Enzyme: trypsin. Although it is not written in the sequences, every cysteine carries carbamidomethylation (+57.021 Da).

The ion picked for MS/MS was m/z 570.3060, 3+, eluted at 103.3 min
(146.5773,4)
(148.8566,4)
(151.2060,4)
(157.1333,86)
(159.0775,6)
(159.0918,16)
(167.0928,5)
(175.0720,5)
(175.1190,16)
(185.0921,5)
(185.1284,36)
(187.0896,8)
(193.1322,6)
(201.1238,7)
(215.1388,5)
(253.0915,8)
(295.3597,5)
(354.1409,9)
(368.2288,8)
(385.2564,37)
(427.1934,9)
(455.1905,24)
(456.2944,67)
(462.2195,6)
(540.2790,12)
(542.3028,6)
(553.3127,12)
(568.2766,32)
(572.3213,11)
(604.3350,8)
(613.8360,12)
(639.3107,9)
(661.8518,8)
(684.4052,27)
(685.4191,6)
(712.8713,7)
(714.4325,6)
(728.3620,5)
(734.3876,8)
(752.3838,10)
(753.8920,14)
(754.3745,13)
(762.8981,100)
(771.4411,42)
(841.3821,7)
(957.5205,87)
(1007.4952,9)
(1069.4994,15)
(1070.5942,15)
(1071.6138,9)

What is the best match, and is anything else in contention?
ALTTDHIWSLDAPLR - firm

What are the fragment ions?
{"175.1190": "y1 +R", "385.2564": "y3 +PL", "193.1322": "y3^2", "456.2944": "y4 +A", "684.4052": "y6 +LD", "771.4411": "y7 +S", "957.5205": "y8 +W", "1070.5942": "y9 +I", "604.3350": "y10^2 +H", "661.8518": "y11^2 +D", "762.8981": "y13^2 +TT", "185.1284": "b2 +AL", "639.3107": "b6", "752.3838": "b7 +I", "368.2288": "y3-NH3", "553.3127": "y5-H2O", "753.8920": "y13-H2O^2", "754.3745": "y13-NH3^2", "734.3876": "b7-H2O", "1007.4952": "b9-H2O", "157.1333": "a2", "201.1238": "internal SL", "215.1388": "internal LT", "253.0915": "internal DH", "354.1409": "internal TDH", "455.1905": "internal TTDH", "159.0918": "imm. W"}

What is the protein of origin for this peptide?
AT3g19120/MVI11_3 (At3g19120, Q9LJL8), residues 99 to 113; the same sequence is also encoded elsewhere (other genes: 2).

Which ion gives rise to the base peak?
The ion y13^2 accounts for m/z 762.8981: the last 13 residues (TTDHIWSLDAPLR), charge 2+.